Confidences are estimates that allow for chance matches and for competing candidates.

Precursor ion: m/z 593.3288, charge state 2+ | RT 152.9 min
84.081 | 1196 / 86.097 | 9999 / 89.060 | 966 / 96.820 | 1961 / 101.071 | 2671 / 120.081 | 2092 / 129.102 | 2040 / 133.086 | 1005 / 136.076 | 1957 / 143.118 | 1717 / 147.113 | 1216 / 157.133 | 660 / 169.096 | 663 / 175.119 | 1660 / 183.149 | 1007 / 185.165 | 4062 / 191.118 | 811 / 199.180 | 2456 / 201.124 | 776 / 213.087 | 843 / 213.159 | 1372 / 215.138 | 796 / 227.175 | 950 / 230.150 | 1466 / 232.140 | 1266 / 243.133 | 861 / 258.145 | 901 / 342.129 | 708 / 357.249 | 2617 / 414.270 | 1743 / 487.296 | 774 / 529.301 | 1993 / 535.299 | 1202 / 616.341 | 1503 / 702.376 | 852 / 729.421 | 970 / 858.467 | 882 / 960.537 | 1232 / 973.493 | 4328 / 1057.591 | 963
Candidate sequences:
1. LVDELEQALR: near certain, 99%
Modifications: none
Molecular formula: C51H88N14O18
Explained intensity: 42%
Cleavages seen: 6 of 9
Stretches of unproven order: L1-V2, Q7-L9
Fragment annotation: 86.097 = immonium L/I; 101.071 = immonium Q; 175.119 = y1; 185.165 = a2; 213.159 = b2; 487.296 = y4; 616.341 = y5; 729.421 = y6; 858.467 = y7; 973.493 = y8

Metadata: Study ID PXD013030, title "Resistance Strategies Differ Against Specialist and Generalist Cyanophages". Digestion was done with trypsin. Mass spectrometer Q Exactive, fragmentation HCD.